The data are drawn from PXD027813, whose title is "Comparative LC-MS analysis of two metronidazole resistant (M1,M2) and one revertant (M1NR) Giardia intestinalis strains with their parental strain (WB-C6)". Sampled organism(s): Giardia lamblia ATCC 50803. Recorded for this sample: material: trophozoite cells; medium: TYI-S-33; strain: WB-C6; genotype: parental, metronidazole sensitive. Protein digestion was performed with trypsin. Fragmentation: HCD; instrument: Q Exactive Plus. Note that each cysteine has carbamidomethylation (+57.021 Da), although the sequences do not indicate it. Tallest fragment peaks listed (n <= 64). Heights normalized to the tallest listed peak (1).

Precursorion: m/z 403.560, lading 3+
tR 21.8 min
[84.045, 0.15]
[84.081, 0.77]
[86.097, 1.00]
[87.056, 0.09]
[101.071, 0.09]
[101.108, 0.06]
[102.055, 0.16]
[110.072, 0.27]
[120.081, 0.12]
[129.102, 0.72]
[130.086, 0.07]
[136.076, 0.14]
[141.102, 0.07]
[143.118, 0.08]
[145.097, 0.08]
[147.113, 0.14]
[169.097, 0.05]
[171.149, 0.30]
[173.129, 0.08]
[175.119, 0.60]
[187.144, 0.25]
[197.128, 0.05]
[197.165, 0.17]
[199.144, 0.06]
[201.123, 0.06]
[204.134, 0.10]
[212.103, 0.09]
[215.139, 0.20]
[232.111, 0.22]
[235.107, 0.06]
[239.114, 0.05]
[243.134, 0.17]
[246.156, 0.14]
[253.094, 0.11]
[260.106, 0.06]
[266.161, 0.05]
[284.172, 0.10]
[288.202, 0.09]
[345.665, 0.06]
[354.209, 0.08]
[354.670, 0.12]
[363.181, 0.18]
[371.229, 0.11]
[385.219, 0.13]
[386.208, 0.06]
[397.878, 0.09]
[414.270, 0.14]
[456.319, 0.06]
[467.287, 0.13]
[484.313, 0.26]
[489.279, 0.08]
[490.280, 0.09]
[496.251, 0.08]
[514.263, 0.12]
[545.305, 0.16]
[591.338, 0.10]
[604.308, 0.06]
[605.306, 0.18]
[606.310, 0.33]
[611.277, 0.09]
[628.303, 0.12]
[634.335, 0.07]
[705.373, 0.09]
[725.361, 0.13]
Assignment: KIELPNETHK
Confidence: 99%
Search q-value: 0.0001
Source protein: Uncharacterized protein (GL50803_0094463, A8BAA3)
Residues: 264-273
Measured neutral mass: 1207.658 Da
Residues whose order the peaks leave open: K1-E3
Interpreted peaks:
mz,ion
86.097,Imm-L/I
84.081,Imm-K-NH3
129.102,y1-H2O
110.072,Imm-H
484.313,b4
363.181,y6^2+
102.055,Imm-E
84.045,Imm-E-H2O
147.113,y1
725.361,y6
385.219,y3
467.287,b4-NH3
628.303,y5
354.670,y6-NH3^2+
514.263,y4
371.229,b3
284.172,y2
611.277,y5-NH3
87.056,Imm-N
496.251,y4-H2O
130.086,y1-NH3
101.108,a1
456.319,a4
266.161,y2-H2O